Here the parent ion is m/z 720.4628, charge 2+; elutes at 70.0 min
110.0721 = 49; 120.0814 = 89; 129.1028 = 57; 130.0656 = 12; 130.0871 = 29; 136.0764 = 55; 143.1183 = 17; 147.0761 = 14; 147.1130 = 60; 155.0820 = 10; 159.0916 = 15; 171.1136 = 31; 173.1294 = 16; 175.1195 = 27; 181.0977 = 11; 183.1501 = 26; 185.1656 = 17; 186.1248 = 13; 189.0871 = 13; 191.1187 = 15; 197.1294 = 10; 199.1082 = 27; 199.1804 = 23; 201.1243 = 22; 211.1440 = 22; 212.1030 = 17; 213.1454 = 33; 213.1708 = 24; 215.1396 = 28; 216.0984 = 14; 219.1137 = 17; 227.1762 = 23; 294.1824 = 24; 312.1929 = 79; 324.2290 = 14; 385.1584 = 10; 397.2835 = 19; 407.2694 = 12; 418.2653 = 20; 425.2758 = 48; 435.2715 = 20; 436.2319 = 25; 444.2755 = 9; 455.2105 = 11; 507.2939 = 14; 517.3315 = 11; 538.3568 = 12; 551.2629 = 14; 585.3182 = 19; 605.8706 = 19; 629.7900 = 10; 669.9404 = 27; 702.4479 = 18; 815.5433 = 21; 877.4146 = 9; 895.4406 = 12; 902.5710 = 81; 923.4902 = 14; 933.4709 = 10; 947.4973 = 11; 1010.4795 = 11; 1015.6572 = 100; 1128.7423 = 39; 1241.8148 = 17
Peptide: TPLLLSIK(+57.02)VSAIK [90%]
Modifications: carbamidomethylation on K8; Monoisotopic mass: 1438.9123 Da; Cleavages seen: 10 of 12; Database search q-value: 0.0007; Protein match: chitinase (chia.1, Q7ZVF1); Position in protein: 177-189; Measured neutral mass: 1438.911 Da; Residues the ladder does not order: S10-I12
Explained peaks:
y1-H2O 129.1028
y1-NH3 130.0871
y1 147.1130
a2 171.1136
internal LS-CO 173.1294
b2-H2O 181.0977
internal PL-CO 183.1501
b2 199.1082
internal LL-CO 199.1804
internal LS 201.1243
internal PL 211.1440
internal LL 227.1762
b3-H2O 294.1824
b3 312.1929
internal PLL 324.2290
a4 397.2835
b4-H2O 407.2694
y4 418.2653
b4 425.2758
y5 517.3315
b5 538.3568
y12++ 669.9404
y6 702.4479
y7 815.5433
y8 902.5710
y9 1015.6572
y10 1128.7423
y11 1241.8148

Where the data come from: Species sampled: Danio rerio. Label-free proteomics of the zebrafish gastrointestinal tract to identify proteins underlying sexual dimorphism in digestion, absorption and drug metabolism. Recorded for this sample: material: gastrointestinal tract. Proteolysis was carried out with trypsin. Acquisition: HCD on Q Exactive HF.